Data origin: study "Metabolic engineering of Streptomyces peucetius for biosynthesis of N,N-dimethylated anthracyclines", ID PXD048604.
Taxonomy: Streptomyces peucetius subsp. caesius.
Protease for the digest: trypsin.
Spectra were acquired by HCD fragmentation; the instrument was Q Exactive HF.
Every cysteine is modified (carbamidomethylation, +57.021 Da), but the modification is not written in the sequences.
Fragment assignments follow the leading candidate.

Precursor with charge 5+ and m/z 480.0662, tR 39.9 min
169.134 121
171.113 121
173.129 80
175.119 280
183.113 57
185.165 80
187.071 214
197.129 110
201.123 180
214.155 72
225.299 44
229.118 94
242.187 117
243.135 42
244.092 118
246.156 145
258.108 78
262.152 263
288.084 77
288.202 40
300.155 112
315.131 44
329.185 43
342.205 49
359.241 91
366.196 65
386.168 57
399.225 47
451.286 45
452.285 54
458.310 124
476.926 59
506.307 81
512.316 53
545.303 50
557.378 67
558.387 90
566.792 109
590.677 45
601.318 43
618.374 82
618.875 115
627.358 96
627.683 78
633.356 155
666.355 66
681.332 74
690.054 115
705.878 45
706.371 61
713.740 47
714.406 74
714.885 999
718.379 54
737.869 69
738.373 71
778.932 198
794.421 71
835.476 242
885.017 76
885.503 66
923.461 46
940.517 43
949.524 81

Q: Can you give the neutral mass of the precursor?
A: In daltons, 2395.295, from (m/z − 1.00728) × 5.

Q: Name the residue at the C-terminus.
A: R (arginine).

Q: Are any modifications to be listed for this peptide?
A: Modifications to report: none.

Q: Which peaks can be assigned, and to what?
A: y1 175.12, y2 246.16, y3 359.24, y4 506.31, y9 2+ 566.79, y11 2+ 666.36, y12 2+ 714.89, y12 3+ 476.93, y13 2+ 778.93, y14 2+ 835.48, y15 2+ 885.02, y16 2+ 949.52, y16 3+ 633.36, y18 3+ 690.05, y19 3+ 713.74, b3 258.11, b5 386.17, y12-H2O 2+ 705.88, y12-NH3 2+ 706.37, y16-H2O 2+ 940.52, internal GI 171.11, internal AD 187.07, internal EV-CO 201.12, internal EV 229.12, internal LK 242.19, internal IE 243.14, internal DAG 244.09, internal GIE 300.16, internal ADAG 315.13, internal IEV 342.21, internal GIEV 399.23

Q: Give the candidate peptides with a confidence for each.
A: AADAGIEVLKPAKPRDEEFLAR (confidence 99%)